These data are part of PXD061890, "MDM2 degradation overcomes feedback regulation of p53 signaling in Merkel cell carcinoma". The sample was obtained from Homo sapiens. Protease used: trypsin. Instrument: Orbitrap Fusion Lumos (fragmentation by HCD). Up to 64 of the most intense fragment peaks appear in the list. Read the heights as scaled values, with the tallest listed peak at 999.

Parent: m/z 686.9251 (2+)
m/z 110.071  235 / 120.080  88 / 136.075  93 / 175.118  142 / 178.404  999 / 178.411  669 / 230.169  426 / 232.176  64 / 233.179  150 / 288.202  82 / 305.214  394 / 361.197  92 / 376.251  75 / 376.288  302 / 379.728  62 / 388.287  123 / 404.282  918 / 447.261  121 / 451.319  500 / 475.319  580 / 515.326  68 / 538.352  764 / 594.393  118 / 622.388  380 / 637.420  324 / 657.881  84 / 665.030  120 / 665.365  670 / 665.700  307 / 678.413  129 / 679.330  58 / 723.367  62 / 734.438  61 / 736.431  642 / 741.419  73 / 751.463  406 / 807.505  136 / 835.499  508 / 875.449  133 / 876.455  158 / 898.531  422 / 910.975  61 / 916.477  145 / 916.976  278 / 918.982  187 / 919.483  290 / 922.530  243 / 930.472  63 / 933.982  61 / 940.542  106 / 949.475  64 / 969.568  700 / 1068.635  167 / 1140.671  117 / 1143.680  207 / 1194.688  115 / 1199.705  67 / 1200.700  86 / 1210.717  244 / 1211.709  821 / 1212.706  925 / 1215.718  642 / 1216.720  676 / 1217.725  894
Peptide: [TMTpro]-VAFNVSK[TMTpro]
Estimated confidence: 99%
Mods: a TMTpro tag on the N-terminus and a TMTpro tag on K7; Molecular formula: C51[13C]14H107N11[15N]4O16; Monoisotopic mass: 1371.8371 Da; Mass error: -1.1 ppm; Intensity explained: 40%; Observed mass: 1371.836 Da; Order taken from the database: none
Fragment annotation:
m/z 120.080: imm. F
m/z 305.214: cleaved tag
m/z 376.288: a1+
m/z 404.282: b1+
m/z 451.319: y1+
m/z 475.319: b2+
m/z 538.352: y2+
m/z 594.393: a3+
m/z 622.388: b3+
m/z 637.420: y3+
m/z 678.413: prec-NH3++
m/z 734.438: y4-NH3+
m/z 736.431: b4+
m/z 751.463: y4+
m/z 807.505: a5+
m/z 835.499: b5+
m/z 898.531: y5+
m/z 922.530: b6+
m/z 969.568: y6+